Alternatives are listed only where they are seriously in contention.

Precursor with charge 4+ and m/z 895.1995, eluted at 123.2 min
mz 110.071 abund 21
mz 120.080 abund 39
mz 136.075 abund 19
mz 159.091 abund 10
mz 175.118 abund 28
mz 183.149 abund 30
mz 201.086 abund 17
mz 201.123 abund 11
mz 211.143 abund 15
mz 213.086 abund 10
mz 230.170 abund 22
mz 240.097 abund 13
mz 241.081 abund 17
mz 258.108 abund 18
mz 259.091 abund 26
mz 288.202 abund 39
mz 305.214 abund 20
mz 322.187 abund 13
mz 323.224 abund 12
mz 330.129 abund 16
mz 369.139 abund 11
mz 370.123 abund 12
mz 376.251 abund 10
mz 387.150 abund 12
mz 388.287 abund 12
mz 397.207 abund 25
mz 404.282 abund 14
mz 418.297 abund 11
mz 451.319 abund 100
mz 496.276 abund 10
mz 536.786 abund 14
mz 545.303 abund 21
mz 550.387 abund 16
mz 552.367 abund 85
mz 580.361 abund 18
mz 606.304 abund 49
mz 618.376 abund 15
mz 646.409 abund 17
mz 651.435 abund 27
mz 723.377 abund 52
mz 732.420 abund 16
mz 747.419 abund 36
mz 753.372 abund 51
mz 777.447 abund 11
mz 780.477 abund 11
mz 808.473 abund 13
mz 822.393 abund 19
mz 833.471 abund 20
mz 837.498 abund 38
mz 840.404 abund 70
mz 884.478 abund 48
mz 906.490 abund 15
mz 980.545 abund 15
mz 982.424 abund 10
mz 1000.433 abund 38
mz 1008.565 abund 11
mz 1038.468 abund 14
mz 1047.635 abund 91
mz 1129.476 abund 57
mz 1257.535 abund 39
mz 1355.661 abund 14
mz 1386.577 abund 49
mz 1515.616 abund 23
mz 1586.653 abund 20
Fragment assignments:
ion	m/z
y(1)	451.319
y(2)	552.367
y(3)	651.435
y(4)	780.477
y(5)	837.498
y(7)	1047.635
b(1)	376.251
b(3)	606.304
b(4)	753.372
b(5)	840.404
b(6)	1000.433
b(7)	1129.476
b(8)	1257.535
b(9)	1386.577
b(10)	1515.616
b(11)	1586.653
b(5)-H2O	822.393
b(6)-H2O	982.424
int(IP-CO)	183.149
int(EA)	201.086
int(VT)	201.123
int(IP)	211.143
int(EQ-H2O)	240.097
int(EE-H2O)	241.081
int(EQ)	258.108
int(EE)	259.091
int(EEA)	330.129
int(EQE-H2O)	369.139
int(EQE)	387.150
int(PLGE)	397.207
int(PLGEV)	496.276
Imm-F	120.080
cleaved tag	305.214
Potential peptides: {"[+304.2071]-ADDFSC[+57.0215]EQEEAFLLAEEEIPLGEVTK[+304.2071]": "99%"}
Modified residues: a TMTpro tag on the N-terminus, carbamidomethylation on C6 and a TMTpro tag on K26; Chemical formula: C145[13C]14H247N31[15N]4O55S; Calculated mass: 3576.7679 Da; Explained intensity: 65%; Bonds covered: 16 of 25; Protein: Next to BRCA1 gene 1 protein (Nbr1, P97432); Species: Mus musculus; Neutral mass: 3576.769 Da
Likely also present: [+304.2071]-VLEMETTVEDLQWDIEK[+304.2071]/3 at m/z 896.14, with y(2) 580.361, b(3) 646.409, b(4) 777.447, y(4) 808.473, b(5) 906.490

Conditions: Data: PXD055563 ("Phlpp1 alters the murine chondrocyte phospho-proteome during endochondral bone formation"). The origin of the sample is Mus musculus. Proteolysis: trypsin. Analysis was carried out on Orbitrap Fusion Lumos.